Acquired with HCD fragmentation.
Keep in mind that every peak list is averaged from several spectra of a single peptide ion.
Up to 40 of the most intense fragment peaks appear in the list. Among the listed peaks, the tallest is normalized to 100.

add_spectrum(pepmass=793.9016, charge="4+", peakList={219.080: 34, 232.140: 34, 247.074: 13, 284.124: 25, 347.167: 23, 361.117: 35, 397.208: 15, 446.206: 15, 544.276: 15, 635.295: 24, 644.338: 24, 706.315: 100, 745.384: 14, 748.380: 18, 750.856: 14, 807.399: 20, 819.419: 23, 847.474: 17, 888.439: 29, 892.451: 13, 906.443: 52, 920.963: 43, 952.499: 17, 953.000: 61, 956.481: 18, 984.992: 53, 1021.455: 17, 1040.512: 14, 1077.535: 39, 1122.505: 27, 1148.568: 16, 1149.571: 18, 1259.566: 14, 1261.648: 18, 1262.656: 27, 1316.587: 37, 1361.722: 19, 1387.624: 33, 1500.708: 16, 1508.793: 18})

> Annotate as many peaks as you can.
- y2 +GR, 232.14
- y3 +D, 347.17
- y6 +PFD, 706.32
- y9 +DTV, 1021.46
- y10 +T, 1122.51
- y11 +H, 1259.57
- y12 +G, 1316.59
- y13 +A, 1387.62
- y14 +L, 1500.71
- y14²⁺, 750.86
- y15²⁺ +L, 807.40
- y17²⁺ +GL, 892.45
- y18²⁺ +G, 920.96
- y19²⁺ +A, 956.48
- y20²⁺ +G, 984.99
- y22²⁺ +GQ, 1077.54
- b5, 635.30
- b6 +L, 748.38
- b7 +A, 819.42
- b8 +S, 906.44
- y21-NH3²⁺, 1040.51
- b8-H2O, 888.44

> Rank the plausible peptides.
NKFNMLASIGQGAGGLLLAGHTDTVPFDDGR (confidence 0.99)

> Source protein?
Acetylornithine deacetylase (argE, P23908), residues 60 to 90.

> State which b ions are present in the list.
b5, b6, b7 and b8.

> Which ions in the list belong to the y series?
y2, y3, y6, y9, y10, y11, y12, y13, y14, y15, y17, y18, y19, y20 and y22.

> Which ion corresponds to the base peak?
m/z 706.315 represents y6, namely the last 6 residues (PFDDGR), charge 1+.